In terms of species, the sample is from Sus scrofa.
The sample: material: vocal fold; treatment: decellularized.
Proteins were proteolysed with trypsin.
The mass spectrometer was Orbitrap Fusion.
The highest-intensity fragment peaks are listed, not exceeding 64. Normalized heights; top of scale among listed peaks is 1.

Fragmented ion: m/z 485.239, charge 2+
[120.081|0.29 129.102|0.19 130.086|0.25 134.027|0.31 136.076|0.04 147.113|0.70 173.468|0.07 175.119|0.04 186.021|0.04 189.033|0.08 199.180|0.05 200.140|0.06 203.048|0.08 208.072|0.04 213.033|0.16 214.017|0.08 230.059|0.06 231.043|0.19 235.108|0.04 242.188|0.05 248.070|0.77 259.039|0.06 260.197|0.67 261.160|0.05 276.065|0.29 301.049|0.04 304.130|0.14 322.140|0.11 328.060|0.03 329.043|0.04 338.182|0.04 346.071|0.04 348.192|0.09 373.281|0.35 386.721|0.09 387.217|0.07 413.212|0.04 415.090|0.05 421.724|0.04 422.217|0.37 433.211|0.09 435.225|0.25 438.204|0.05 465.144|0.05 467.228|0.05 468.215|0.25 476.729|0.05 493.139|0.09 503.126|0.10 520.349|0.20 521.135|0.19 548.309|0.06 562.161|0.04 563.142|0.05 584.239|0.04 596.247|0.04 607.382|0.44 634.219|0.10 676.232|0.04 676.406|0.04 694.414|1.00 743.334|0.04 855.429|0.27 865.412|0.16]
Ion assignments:
- 120.081: imm. F
- 129.102: y1-H2O
- 130.086: y1-NH3
- 147.113: y1
- 235.108: internal SF
- 242.188: y2-H2O
- 248.070: a2
- 259.039: b2-NH3
- 260.197: y2
- 261.160: internal FL
- 276.065: b2
- 304.130: internal SSF-H2O
- 322.140: internal SSF
- 346.071: b3-NH3
- 348.192: internal SFL
- 373.281: y3
- 435.225: internal SSFL
- 476.729: precursor-NH3^2
- 520.349: y4
- 607.382: y5
- 676.406: y6-H2O
- 694.414: y6
- 855.429: y7
Call: NC(cm)SSFLIK [firm, 99%]
Modifications: carboxymethylation on C2
Elemental formula: C42H68N10O14S
Monoisotopic mass: 968.4637 Da
Matched intensity: 64%
Cleavages seen: 7 of 7
Precursor neutral mass: 968.463 Da